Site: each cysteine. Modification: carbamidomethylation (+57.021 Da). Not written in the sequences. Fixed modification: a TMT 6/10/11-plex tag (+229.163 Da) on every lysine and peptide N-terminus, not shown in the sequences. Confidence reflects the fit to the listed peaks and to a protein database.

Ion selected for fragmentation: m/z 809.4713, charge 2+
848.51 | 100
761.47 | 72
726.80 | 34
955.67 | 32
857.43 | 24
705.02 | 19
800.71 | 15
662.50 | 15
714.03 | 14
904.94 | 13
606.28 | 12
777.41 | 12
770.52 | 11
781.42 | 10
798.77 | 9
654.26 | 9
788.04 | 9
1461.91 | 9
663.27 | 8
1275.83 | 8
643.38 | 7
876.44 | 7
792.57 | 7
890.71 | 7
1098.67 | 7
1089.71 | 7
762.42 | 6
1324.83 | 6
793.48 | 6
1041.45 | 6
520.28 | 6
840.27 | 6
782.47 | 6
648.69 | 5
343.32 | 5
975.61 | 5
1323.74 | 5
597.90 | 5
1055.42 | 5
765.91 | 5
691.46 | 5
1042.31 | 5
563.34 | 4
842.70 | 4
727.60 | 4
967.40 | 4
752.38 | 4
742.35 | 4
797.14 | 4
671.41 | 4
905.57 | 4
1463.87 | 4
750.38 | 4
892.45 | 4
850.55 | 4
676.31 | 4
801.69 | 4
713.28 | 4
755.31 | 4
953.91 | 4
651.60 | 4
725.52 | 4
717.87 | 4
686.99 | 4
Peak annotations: 761.47 y5; 857.43 b5; 800.71 precursor-H2O^2+; 1275.83 y9; 643.38 b3; 876.44 y6; 1098.67 b7; 1089.71 y8; 762.42 y5 M+1; 520.28 y3; 343.32 b1; 975.61 y7; 742.35 b4; 725.52 b4-NH3
Best candidate: LWNVDLQGSK, confident
Elemental formula: C68[13C]8H122N16[15N]2O20
Calculated mass: 1616.9292 Da
Precursor error: -0.7 ppm
Backbone bonds with an ion: 6 of 9
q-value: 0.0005
From protein: Argininosuccinate lyase (Asl, P20673)
Protein positions: 34-43
Taxon: Rattus norvegicus
Measured neutral mass: 1616.928 Da
Cleavage: one end was not made by the enzyme
Order not shown by the fragments: L6-Q7, G8-K10

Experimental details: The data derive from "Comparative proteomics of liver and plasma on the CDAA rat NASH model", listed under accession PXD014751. Species sampled: Rattus norvegicus. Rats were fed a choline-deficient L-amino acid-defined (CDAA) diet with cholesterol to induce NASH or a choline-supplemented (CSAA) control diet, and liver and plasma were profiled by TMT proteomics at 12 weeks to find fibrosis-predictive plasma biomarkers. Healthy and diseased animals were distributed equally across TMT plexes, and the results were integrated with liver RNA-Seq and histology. Sample conditions: strain: Han Wistar (RjHan:WI); time: 12 weeks on diet; diet: CDAA and CSAA animals mixed in one TMT plex. The digest was prepared with trypsin. The spectra come from Orbitrap Fusion Lumos, and fragmentation was by CID. Fragment masses are of low resolution, good to about 0.5 m/z.